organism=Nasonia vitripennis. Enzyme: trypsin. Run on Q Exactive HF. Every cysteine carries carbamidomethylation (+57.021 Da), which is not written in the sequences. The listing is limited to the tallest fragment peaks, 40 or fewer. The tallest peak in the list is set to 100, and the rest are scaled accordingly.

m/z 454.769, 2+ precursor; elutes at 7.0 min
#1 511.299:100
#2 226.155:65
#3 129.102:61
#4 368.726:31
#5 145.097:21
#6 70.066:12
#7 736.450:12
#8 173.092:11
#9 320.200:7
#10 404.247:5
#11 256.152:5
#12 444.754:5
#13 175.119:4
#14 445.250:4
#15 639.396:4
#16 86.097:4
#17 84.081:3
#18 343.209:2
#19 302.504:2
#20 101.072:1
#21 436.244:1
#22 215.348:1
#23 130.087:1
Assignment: TAPKPAPAR [0.99]
Bond coverage: 6 of 8
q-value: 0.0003
Observed mass: 907.523 Da
Residues whose order the peaks leave open: P5-A6, P7-A8
Fragment matches:
70.066,imm P
84.081,imm K-NH3
145.097,a2
173.092,b2
175.119,y1
226.155,internal PK
256.152,y5 2+
320.200,y6 2+
343.209,y3
368.726,y7 2+
404.247,y8 2+
511.299,y5
639.396,y6
736.450,y7